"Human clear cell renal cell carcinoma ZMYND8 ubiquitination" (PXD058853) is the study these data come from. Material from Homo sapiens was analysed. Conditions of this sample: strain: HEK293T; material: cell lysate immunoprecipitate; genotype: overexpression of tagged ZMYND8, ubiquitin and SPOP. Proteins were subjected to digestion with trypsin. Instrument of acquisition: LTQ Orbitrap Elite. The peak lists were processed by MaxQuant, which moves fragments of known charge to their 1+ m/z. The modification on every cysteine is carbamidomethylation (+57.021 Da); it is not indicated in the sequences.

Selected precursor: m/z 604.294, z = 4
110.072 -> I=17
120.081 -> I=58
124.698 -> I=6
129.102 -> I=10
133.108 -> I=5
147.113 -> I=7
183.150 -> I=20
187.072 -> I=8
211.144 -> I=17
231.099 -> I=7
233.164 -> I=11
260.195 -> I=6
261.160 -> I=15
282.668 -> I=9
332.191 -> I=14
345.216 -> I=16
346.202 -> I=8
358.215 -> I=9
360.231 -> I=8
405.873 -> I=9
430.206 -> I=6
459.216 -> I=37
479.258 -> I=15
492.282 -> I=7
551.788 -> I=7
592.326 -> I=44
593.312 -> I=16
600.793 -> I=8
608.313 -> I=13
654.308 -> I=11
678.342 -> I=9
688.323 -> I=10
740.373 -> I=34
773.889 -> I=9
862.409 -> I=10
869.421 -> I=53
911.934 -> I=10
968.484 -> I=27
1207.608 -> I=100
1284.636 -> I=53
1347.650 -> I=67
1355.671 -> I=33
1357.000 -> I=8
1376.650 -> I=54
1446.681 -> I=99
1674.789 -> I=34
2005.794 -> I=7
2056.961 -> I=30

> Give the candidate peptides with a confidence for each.
PLFPHVLCHNCAVEFNFGQK
Conf.: firm, 99%

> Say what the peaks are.
* 147.113 = y1
* 332.191 = y3
* 479.258 = y4
* 593.312 = y5
* 740.373 = y6
* 869.421 = y7
* 968.484 = y8
* 911.934 = y15²⁺
* 2056.961 = y17
* 211.144 = b2
* 358.215 = b3
* 592.326 = b5
* 346.202 = b6²⁺
* 608.313 = b10²⁺
* 405.873 = b10³⁺
* 688.323 = b11²⁺
* 459.216 = b11³⁺
* 1446.681 = b12
* 1674.789 = b14
* 129.102 = y1-H2O
* 183.150 = a2
* 233.164 = internal LF-CO
* 261.160 = internal LF
* 110.072 = Imm-H
* 120.081 = Imm-F

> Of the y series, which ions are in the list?
y1, y3, y4, y5, y6, y7, y8, y15 and y17.

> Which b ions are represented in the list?
b2, b3, b5, b6, b10, b11, b12 and b14.

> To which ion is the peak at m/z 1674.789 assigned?
For m/z 1674.789, the assignment is b14: the first 14 residues (PLFPHVLCHNCAVE), charge 1+.

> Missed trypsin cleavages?
Zero.